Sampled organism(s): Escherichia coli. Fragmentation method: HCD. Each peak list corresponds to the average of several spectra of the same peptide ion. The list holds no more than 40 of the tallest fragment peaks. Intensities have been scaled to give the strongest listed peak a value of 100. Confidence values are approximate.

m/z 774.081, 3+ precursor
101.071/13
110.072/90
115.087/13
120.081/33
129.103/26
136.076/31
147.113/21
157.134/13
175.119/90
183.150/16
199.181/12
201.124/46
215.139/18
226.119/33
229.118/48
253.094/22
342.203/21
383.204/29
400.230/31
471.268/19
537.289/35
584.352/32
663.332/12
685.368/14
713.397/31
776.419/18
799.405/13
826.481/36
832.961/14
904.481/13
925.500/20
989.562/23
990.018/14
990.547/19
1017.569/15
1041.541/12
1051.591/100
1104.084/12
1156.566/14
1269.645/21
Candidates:
- LDLENAILIHDPQLELAPQR plus a sodium ion in place of a proton (+21.982 Da), site not determined	99%
Protein: CDP-diacylglycerol--serine O-phosphatidyltransferase PssA (pssA, P23830) | Protein positions: 382-401 | Protein's organism: Escherichia coli
Ions assigned: 175.119 = y1, 400.230 = y3, 471.268 = y4, 584.352 = y5, 713.397 = y6, 826.481 = y7, 1051.591 = y9, 663.332 = y11(2+), 776.419 = y13(2+), 832.961 = y14(2+), 990.018 = y17(2+), 1104.084 = y19(2+), 229.118 = b2, 342.203 = b3, 1269.645 = b11, 925.500 = b16(2+), 383.204 = y3-17, 201.124 = a2, 226.119 = int(PQ), 101.071 = Imm-Q, 110.072 = Imm-H